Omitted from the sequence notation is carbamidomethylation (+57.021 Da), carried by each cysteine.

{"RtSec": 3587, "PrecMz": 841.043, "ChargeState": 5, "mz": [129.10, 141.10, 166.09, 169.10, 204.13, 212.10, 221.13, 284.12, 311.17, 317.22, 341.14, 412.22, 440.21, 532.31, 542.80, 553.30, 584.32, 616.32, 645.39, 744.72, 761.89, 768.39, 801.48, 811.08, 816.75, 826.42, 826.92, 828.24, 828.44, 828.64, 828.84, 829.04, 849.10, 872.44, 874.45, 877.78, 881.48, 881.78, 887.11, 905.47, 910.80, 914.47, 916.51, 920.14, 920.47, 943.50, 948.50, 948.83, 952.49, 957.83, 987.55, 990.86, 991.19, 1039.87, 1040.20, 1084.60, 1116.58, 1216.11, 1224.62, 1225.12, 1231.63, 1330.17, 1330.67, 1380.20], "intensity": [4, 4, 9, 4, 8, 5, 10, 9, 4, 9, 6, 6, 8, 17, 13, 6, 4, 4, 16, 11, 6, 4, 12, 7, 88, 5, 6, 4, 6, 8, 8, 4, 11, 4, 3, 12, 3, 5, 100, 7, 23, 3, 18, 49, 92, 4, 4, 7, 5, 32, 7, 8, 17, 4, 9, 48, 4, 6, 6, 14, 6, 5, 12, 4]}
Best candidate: TFNEFFVRPLRDEVRPIDTDPNVLVM[+15.9949]PADGVISQLGK 0.90
Modifications: oxidation on M26; Elemental formula: C188H298N50O57S; Matched intensity: 87%; Bonds covered: 17 of 36; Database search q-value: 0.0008; Protein match: Phosphatidylserine decarboxylase proenzyme (psd, P0A8K3); Precursor neutral mass: 4200.179 Da
Assigned peaks: {"b22+++": 887.11, "b23+++ isotope": 920.47, "b20+++": 816.75, "b23+++": 920.14, "y11": 1084.60, "b24+++": 957.83, "y9": 916.51, "y5": 532.31, "b25+++ isotope": 991.19, "y6": 645.39, "b20++ isotope": 1225.12, "y11++": 542.80, "b22++ isotope": 1330.67, "y8": 801.48, "b18+++": 744.72, "b21+++": 849.10, "a2": 221.13, "PAD internal": 284.12, "b26+++ isotope": 1040.20, "y3": 317.22, "b25+++": 990.86, "PADGV internal": 440.21, "precursor-CH4SO^5 2nd isotope": 828.64, "y2": 204.13, "precursor-CH4SO^5 3rd isotope": 828.84, "y10": 987.55, "b20++": 1224.62, "b20-NH3++": 1216.11, "b13++ isotope": 826.92, "y12": 1231.63, "precursor-CH4SO^5 isotope": 828.44, "b12++": 761.89, "PADGVI internal": 553.30, "PADG internal": 341.14, "b22++": 1330.17, "PN internal": 212.10, "b13++": 826.42, "b26+++": 1039.87, "PNV internal": 311.17, "precursor-CH4SO^5": 828.24, "b18++": 1116.58, "y12++": 616.32, "y1-H2O": 129.10, "PA-CO internal": 141.10, "y12-CH4SO++": 584.32, "PA internal": 169.10}

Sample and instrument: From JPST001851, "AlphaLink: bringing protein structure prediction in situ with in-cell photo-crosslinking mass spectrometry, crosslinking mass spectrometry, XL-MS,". Sample organism: Escherichia coli. Experimental condition: run type: fraction series; strain: K12; material: cells; treatment: photo-leucine labelling and in-cell UV crosslinking; dose: 0.75 mM photo-leucine; time: 22 h growth; medium: M9 minimal medium with 0.2% glucose; extract: membrane fraction, crosslinked peptides enriched by SCX and SEC; fraction: SCX20_SEC6. Protease used: trypsin. The mass spectrometer used for acquisition was Orbitrap Fusion Lumos.